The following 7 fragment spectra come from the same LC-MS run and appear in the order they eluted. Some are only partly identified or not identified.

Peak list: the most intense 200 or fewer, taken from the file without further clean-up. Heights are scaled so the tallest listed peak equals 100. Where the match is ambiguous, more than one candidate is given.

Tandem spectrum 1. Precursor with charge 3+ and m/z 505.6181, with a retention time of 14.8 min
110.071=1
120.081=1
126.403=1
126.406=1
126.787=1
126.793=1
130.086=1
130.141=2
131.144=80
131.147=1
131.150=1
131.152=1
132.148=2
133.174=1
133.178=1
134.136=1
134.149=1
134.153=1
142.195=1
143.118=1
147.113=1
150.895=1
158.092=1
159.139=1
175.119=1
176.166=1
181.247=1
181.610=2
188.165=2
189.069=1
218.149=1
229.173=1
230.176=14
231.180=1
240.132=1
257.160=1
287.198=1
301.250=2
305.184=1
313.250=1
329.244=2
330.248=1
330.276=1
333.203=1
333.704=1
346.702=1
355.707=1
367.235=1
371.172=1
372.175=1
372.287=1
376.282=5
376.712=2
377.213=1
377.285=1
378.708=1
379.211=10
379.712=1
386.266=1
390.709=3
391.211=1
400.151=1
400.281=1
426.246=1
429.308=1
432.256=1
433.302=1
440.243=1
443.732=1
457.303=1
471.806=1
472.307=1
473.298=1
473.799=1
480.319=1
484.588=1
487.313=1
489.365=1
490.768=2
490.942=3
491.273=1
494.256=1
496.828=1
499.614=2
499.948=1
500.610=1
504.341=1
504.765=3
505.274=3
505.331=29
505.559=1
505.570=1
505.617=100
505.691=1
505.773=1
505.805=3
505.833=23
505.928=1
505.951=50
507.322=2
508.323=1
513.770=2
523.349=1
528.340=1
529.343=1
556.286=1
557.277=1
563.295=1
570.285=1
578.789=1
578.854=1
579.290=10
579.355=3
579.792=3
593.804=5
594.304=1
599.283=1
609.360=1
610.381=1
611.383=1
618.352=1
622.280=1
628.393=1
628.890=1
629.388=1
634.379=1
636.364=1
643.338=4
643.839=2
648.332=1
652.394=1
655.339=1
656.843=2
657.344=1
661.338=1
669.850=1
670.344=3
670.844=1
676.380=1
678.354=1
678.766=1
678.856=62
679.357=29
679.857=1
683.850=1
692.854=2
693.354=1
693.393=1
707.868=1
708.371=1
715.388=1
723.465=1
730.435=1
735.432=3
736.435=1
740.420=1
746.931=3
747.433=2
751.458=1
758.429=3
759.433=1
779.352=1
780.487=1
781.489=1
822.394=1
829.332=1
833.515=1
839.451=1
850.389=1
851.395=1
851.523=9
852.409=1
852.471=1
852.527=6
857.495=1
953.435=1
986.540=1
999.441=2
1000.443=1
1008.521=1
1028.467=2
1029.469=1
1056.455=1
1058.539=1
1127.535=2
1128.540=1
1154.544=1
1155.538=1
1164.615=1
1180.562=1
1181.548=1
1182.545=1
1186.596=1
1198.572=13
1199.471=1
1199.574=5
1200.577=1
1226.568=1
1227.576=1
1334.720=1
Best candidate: [TMT6plex]-VGAATEVEMK[TMT6plex] with a sodium ion in place of a proton (+21.982 Da) (unlocalised)
Confidence: 0.40
Other contenders: something else, probability 0.60
Fragment matches:
376.282,y1
507.322,y2
636.364,y3
735.432,y4
443.732,y5^2
494.256,y6^2
1058.539,y7
1186.596,y9
593.804,y9^2
329.244,b1
386.266,b2
457.303,b3
528.340,b4
1008.521,b8
618.352,y3-H2O
556.286,y8-H2O^2
301.250,a1
429.308,a3
499.614,parent-H2O^3
505.617,parent^3
130.141,tag reporter
131.144,tag reporter
131.147,tag reporter
131.150,tag reporter
131.152,tag reporter
330.248,b1 M+1
377.285,y1 M+1
499.948,parent-H2O^3 M+1
508.323,y2 M+1
529.343,b4 M+1
594.304,y9^2 M+1
736.435,y4 M+1

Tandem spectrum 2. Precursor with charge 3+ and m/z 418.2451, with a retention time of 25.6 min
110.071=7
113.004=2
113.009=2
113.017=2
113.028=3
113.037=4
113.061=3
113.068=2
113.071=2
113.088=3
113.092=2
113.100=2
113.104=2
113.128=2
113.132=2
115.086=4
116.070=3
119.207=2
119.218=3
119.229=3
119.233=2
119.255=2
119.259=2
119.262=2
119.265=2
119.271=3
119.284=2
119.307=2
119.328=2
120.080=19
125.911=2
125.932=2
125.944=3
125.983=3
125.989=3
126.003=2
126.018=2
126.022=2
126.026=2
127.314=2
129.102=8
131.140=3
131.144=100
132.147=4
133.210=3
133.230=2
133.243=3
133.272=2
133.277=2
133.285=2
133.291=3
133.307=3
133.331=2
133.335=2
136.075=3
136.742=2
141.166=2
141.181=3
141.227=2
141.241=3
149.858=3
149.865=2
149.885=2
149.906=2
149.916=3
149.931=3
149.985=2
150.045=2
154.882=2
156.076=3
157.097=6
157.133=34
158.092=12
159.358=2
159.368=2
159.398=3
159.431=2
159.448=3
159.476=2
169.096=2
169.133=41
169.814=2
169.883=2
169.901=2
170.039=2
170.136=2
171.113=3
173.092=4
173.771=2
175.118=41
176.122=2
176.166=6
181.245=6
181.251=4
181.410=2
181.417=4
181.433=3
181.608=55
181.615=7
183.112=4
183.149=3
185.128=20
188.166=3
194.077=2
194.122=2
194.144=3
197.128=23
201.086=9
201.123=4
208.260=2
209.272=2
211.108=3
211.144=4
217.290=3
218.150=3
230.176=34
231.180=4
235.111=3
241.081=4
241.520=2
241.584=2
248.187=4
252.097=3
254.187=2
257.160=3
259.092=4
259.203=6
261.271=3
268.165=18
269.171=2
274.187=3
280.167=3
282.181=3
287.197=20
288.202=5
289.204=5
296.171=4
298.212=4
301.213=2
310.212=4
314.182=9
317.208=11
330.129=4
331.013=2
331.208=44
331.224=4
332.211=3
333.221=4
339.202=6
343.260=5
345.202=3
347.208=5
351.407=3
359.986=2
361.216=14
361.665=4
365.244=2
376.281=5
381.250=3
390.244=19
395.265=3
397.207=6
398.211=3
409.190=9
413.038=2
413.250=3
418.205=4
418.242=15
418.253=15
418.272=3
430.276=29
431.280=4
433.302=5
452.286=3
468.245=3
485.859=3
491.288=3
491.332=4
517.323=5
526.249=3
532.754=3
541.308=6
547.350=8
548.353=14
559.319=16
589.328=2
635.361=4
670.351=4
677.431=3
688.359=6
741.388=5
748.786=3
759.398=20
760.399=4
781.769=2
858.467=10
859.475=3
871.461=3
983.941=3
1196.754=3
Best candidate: AIIPVAEEVGVR
Confidence: 0.90
Other contenders: none in contention
Mass error: -4.2 ppm | Taxon: Escherichia coli
Fragment matches:
175.118,y1
274.187,y2
331.208,y3
430.276,y4
559.319,y5
688.359,y6
759.398,y7
858.467,y8
185.128,b2
298.212,b3
395.265,b4
158.092,y1-NH3
257.160,y2-NH3
314.182,y3-NH3
413.250,y4-NH3
541.308,y5-H2O
670.351,y6-H2O
741.388,y7-H2O
157.133,a2
268.165,internal-PVA
310.212,internal-IPV
330.129,internal-AEE
381.250,internal-IPVA
397.207,internal-PVAE
526.249,internal-PVAEE
131.140,tag reporter
131.144,tag reporter
132.147,tag reporter M+1
176.122,y1 M+1
269.171,internal-PVA M+1
332.211,y3 M+1
398.211,internal-PVAE M+1
431.280,y4 M+1
760.399,y7 M+1
859.475,y8 M+1

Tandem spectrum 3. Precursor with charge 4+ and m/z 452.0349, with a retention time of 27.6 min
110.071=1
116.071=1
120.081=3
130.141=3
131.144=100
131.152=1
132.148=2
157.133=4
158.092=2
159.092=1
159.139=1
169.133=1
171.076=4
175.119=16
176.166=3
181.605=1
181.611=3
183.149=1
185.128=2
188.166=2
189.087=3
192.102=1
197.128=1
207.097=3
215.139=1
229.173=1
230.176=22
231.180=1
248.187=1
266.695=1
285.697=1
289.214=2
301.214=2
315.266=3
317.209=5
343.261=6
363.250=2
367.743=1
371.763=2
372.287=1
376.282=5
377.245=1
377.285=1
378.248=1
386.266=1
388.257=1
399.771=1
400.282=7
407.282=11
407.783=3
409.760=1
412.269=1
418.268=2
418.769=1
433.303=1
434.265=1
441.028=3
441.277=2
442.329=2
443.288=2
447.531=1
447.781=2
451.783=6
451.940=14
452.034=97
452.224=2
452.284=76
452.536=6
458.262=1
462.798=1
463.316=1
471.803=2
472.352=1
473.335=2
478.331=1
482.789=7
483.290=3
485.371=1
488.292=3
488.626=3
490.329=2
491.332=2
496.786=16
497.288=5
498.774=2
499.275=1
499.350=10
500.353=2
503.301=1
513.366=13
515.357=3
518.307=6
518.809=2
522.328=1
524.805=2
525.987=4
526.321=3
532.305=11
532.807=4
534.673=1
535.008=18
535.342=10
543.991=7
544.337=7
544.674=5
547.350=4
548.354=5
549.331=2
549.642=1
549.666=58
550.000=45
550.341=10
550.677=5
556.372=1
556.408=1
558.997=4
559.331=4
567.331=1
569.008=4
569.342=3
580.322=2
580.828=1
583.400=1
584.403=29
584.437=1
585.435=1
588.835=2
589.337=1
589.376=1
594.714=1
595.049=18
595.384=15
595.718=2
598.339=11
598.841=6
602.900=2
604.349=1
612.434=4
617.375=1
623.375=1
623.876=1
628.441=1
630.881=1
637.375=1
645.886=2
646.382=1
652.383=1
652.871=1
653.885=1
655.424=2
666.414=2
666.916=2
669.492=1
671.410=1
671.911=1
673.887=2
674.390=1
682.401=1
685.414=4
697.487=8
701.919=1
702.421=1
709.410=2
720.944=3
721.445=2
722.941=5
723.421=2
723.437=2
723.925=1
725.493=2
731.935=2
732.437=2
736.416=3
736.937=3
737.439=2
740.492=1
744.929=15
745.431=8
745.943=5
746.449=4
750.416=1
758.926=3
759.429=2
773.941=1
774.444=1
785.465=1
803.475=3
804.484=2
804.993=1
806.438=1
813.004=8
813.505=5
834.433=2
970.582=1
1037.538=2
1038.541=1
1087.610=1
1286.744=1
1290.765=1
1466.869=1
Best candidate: [TMT6plex]-IVGLQTEAPLK[TMT6plex]R, carrying a sodium ion in place of a proton (+21.982 Da) at an undetermined site
Confidence: 0.90
Other contenders: none in contention
Taxon: Escherichia coli
Fragment matches:
175.119,y1
266.695,y2^2
371.763,y4^2
407.282,y5^2
482.789,y6^2
653.885,y9^2
682.401,y10^2
731.935,y11^2
488.292,y11^3
343.261,b1
442.329,b2
499.350,b3
612.434,b4
740.492,b5
158.092,y1-NH3
515.357,y2-NH3
628.441,y3-NH3
725.493,y4-NH3
363.250,y4-NH3^2
524.805,y7-NH3^2
588.835,y8-NH3^2
673.887,y10-NH3^2
722.941,y11-H2O^2
723.421,y11-NH3^2
315.266,a1
584.437,a4
447.531,parent-H2O^4
447.781,parent-NH3^4
452.034,parent^4
130.141,tag reporter
131.144,tag reporter
132.148,tag reporter M+1
407.783,y5^2 M+1
452.284,parent^4 M+1
452.536,parent^4 M+2
483.290,y6^2 M+1
488.626,y11^3 M+1
500.353,b3 M+1
585.435,a4 M+1
589.337,y8-NH3^2 M+1
674.390,y10-NH3^2 M+1
723.437,y11-H2O^2 M+1
723.925,y11-NH3^2 M+1
732.437,y11^2 M+1

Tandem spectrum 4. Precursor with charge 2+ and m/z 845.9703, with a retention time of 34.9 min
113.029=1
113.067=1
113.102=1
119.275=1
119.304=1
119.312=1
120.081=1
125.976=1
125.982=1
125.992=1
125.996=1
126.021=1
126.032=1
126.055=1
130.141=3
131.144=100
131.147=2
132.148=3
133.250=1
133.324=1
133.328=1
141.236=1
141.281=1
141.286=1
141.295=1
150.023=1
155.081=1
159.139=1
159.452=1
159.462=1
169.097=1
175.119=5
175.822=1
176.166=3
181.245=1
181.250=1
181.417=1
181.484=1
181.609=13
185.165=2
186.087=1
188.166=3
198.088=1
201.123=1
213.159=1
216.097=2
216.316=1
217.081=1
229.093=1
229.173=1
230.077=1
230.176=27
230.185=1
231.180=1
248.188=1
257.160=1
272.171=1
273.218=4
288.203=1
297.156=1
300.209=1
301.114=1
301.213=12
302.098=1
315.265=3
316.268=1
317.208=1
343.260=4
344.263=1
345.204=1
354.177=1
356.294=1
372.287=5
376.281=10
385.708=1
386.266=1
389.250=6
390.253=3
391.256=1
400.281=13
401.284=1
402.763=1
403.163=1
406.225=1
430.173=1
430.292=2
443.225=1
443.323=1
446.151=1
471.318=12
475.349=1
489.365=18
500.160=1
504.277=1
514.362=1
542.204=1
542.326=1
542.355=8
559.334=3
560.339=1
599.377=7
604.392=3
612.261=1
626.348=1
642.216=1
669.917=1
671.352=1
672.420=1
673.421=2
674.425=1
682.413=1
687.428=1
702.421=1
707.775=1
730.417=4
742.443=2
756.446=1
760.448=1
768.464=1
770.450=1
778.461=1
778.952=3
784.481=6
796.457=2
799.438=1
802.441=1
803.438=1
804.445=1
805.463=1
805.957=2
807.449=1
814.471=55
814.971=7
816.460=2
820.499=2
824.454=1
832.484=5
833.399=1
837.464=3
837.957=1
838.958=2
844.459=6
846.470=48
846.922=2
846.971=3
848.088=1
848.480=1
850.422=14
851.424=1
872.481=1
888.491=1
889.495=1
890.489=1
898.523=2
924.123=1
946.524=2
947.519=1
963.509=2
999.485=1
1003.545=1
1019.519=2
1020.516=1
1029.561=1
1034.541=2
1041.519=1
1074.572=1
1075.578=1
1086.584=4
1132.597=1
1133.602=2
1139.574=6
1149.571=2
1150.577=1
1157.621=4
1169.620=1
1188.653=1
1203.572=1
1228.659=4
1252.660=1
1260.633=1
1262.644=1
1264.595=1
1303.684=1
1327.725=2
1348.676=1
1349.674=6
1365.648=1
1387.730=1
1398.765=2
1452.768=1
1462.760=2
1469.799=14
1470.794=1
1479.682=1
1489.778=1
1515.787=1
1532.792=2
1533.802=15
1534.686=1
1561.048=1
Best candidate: [TMT6plex]-ISELSEGQIDTLR selected as M+1
Confidence: 0.80
Other contenders: [TMT6plex]-ISELSEGQ[Deamidated]IDTLR, probability 0.05; something else, probability 0.15
Taxon: Escherichia coli
Fragment matches, taking the likeliest candidate:
175.119,y1
288.203,y2
389.250,y3
504.277,y4
802.441,y7
1260.633,y11
343.260,b1
430.292,b2
559.334,b3
672.420,b4
888.491,b6
1515.787,b12
1169.620,b9-NH3
315.265,a1
130.141,tag reporter
131.144,tag reporter
131.147,tag reporter
132.148,tag reporter M+1
316.268,a1 M+1
344.263,b1 M+1
390.253,y3 M+1
391.256,y3 M+2
560.339,b3 M+1
673.421,b4 M+1
674.425,b4 M+2
803.438,y7 M+1
804.445,y7 M+2
889.495,b6 M+1

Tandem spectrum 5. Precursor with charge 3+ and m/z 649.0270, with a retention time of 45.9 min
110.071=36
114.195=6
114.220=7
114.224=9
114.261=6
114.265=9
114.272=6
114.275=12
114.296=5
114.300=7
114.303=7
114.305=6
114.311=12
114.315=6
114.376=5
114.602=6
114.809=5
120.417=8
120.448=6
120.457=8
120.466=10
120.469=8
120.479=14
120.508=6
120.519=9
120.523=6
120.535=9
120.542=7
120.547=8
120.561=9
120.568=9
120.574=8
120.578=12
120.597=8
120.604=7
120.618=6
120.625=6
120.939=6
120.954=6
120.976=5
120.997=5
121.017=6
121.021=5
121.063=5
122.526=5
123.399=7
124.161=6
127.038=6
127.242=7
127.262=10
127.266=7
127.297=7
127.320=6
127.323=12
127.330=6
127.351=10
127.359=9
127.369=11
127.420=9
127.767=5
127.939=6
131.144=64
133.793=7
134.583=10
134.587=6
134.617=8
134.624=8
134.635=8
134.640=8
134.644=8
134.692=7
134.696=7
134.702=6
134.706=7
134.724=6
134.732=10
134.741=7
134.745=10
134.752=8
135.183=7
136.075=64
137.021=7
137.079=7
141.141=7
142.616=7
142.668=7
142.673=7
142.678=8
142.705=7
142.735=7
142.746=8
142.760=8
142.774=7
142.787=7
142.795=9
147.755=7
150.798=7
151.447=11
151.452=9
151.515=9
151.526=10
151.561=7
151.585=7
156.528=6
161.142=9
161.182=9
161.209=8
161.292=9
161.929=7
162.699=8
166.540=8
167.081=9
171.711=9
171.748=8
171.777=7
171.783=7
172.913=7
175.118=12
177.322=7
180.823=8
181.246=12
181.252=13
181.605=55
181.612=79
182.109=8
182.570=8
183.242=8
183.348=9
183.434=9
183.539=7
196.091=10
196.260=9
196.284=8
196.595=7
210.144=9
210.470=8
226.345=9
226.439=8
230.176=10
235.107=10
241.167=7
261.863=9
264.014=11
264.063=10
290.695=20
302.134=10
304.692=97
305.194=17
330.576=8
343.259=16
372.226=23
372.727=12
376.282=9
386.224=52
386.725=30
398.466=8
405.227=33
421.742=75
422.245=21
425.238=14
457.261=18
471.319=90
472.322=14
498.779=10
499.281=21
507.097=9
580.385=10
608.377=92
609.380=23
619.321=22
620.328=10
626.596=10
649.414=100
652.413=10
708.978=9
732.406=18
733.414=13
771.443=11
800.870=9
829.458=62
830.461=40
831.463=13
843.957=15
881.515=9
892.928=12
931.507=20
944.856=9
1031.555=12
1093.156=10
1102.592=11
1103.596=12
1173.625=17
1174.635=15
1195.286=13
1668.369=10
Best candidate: [TMT6plex]-LQHYAATTPIVDMVR selected as M+1
Confidence: 0.99
Other contenders: none in contention
Taxon: Escherichia coli
Fragment matches:
175.118,y1
405.227,y3
619.321,y5
732.406,y6
829.458,y7
1031.555,y9
1102.592,y10
1173.625,y11
343.259,b1
471.319,b2
608.377,b3
304.692,b3^2
771.443,b4
386.224,b4^2
421.742,b5^2
457.261,b6^2
498.779,b7-H2O^2
580.385,a3
235.107,internal-YA
425.238,internal-PIVD
110.071,imm H
136.075,imm Y
131.144,tag reporter
137.079,imm Y M+1
305.194,b3^2 M+1
386.725,b4^2 M+1
422.245,b5^2 M+1
472.322,b2 M+1
499.281,b7-H2O^2 M+1
609.380,b3 M+1
620.328,y5 M+1
733.414,y6 M+1
830.461,y7 M+1
831.463,y7 M+2
1103.596,y10 M+1
1174.635,y11 M+1

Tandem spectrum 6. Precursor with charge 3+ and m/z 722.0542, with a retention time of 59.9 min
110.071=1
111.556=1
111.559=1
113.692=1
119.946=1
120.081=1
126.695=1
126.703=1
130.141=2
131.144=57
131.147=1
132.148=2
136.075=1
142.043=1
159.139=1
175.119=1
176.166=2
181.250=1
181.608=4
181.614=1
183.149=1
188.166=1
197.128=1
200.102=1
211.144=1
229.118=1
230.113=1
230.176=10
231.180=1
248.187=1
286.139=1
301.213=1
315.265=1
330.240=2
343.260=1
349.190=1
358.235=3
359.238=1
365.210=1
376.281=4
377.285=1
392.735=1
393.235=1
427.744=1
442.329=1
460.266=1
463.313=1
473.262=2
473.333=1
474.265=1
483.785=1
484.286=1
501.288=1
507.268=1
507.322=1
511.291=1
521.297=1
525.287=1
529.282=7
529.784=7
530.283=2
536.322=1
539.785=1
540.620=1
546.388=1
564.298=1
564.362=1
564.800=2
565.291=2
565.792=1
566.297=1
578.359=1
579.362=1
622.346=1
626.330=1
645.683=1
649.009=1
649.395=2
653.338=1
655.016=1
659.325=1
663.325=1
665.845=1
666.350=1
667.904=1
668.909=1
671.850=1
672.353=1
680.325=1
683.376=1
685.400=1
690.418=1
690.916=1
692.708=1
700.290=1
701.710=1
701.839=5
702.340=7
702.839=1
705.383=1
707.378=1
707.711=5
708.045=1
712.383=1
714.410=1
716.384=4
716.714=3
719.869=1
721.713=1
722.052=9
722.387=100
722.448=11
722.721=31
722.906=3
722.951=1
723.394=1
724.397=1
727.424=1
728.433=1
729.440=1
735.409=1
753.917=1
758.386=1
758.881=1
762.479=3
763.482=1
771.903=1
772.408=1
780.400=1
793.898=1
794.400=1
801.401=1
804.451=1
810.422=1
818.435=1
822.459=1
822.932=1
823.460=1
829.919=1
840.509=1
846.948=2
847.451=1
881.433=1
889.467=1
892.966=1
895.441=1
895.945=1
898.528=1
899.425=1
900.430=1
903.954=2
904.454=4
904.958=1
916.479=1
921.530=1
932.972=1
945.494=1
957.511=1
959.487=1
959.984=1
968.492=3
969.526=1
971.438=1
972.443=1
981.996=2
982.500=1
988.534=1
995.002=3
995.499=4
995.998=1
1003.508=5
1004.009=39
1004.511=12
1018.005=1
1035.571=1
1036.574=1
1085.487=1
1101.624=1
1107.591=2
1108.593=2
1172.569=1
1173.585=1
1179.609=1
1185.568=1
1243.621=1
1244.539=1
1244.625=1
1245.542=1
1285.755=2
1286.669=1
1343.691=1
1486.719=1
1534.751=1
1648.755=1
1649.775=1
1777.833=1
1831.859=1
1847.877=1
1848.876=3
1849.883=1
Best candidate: [TMT6plex]-QYTTVVADTGDIAAMK[TMT6plex], carrying a sodium ion in place of a proton (+21.982 Da) at an undetermined site
Confidence: 0.90
Other contenders: none in contention
Taxon: Escherichia coli
Fragment matches:
376.281,y1
507.322,y2
578.359,y3
649.395,y4
762.479,y5
529.282,y8^2
1172.569,y9
1243.621,y10
671.850,y11^2
771.903,y13^2
903.954,y15^2
358.235,b1
521.297,b2
622.346,b3
822.459,b5
921.530,b6
1107.591,b8
663.325,y11-NH3^2
712.383,y12-H2O^2
895.441,y15-NH3^2
705.383,b4-H2O
804.451,b5-H2O
330.240,a1
716.384,parent-NH3^3
722.052,parent^3
136.075,imm Y
130.141,tag reporter
131.144,tag reporter
131.147,tag reporter
132.148,tag reporter M+1
359.238,b1 M+1
377.285,y1 M+1
529.784,y8^2 M+1
530.283,y8^2 M+2
579.362,y3 M+1
672.353,y11^2 M+1
716.714,parent-NH3^3 M+1
763.482,y5 M+1
772.408,y13^2 M+1
823.460,b5 M+1
895.945,y15-NH3^2 M+1
1108.593,b8 M+1
1244.625,y10 M+1

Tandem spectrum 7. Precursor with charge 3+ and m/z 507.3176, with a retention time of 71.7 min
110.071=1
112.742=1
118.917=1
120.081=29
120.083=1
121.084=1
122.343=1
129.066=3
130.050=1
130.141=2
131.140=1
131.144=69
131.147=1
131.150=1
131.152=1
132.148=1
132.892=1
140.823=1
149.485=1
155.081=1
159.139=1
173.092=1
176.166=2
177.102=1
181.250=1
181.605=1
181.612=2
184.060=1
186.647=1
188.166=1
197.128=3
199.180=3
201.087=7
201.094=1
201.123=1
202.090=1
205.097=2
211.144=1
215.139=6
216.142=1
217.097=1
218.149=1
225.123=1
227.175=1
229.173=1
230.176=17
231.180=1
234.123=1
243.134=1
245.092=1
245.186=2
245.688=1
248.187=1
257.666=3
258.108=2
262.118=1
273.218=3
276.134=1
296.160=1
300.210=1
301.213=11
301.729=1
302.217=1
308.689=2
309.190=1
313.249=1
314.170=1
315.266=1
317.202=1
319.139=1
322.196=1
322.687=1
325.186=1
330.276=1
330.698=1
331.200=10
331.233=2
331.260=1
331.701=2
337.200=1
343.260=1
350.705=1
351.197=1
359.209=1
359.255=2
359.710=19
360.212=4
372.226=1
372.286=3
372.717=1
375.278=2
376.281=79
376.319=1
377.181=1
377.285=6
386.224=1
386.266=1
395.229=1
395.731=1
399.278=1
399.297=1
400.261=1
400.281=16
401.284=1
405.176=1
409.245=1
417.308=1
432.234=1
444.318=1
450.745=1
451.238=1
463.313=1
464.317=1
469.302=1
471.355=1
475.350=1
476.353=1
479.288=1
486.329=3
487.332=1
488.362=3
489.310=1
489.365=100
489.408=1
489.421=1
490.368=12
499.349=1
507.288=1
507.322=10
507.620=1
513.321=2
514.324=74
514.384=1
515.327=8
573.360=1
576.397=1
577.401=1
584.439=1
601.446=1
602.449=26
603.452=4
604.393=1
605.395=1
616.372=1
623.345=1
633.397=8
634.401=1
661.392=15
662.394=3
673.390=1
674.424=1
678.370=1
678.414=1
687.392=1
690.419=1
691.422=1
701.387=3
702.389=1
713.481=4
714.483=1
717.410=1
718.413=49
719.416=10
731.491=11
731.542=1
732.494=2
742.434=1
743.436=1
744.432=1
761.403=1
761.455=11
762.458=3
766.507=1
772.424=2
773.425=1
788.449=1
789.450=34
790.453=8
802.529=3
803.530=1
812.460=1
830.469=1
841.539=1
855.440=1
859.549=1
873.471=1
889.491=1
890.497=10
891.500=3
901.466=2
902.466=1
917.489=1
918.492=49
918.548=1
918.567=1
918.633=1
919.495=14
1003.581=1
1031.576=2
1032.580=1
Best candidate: [TMT6plex]-AVNFGAEILK[TMT6plex]
Confidence: 0.99
Other contenders: none in contention
Mass error: +8.8 ppm | Taxon: Escherichia coli
Fragment matches:
376.281,y1
489.365,y2
245.186,y2^2
602.449,y3
301.729,y3^2
731.491,y4
802.529,y5
859.549,y6
301.213,b1
400.281,b2
514.324,b3
661.392,b4
718.413,b5
789.450,b6
918.492,b7
1031.576,b8
359.255,y1-NH3
471.355,y2-H2O
584.439,y3-H2O
713.481,y4-H2O
841.539,y6-H2O
701.387,b5-NH3
772.424,b6-NH3
901.466,b7-NH3
273.218,a1
372.286,a2
486.329,a3
633.397,a4
690.419,a5
761.455,a6
890.497,a7
1003.581,a8
129.066,internal-GA
173.092,internal-AE-CO
177.102,internal-FG-CO
199.180,internal-IL-CO
201.087,internal-AE
205.097,internal-FG
215.139,internal-EI-CO
225.123,internal-EI-H2O
227.175,internal-IL
234.123,internal-NF-CO
243.134,internal-EI
258.108,internal-GAE
262.118,internal-NF
276.134,internal-FGA
120.081,imm F
130.141,tag reporter
131.140,tag reporter
131.144,tag reporter
131.147,tag reporter
131.150,tag reporter
131.152,tag reporter
121.084,imm F M+1
202.090,internal-AE M+1
216.142,internal-EI-CO M+1
245.688,y2^2 M+1
302.217,b1 M+1
377.285,y1 M+1
401.284,b2 M+1
487.332,a3 M+1
490.368,y2 M+1
515.327,b3 M+1
603.452,y3 M+1
634.401,a4 M+1
662.394,b4 M+1
691.422,a5 M+1
702.389,b5-NH3 M+1
714.483,y4-H2O M+1
719.416,b5 M+1
732.494,y4 M+1
762.458,a6 M+1
773.425,b6-NH3 M+1
790.453,b6 M+1
803.530,y5 M+1
891.500,a7 M+1
902.466,b7-NH3 M+1
1032.580,b8 M+1

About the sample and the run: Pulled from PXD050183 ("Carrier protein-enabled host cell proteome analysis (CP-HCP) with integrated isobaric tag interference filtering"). Material from Escherichia coli was analysed. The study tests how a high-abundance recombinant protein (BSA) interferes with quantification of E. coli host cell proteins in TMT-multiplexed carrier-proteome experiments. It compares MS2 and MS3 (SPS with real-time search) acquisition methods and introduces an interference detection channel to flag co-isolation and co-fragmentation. DH5-alpha E. coli grown in LB, lysed, trypsin-digested, TMT-labelled and multiplexed with varying carrier proteome and BSA; analysed on Orbitrap Fusion by data-dependent MS2 or SPS-MS3 with real-time search. Sample conditions: strain: DH5-alpha; material: cell lysate digest; medium: LB broth. The proteins were cleaved with trypsin. Instrument used: Orbitrap Fusion. Fragmentation used: HCD.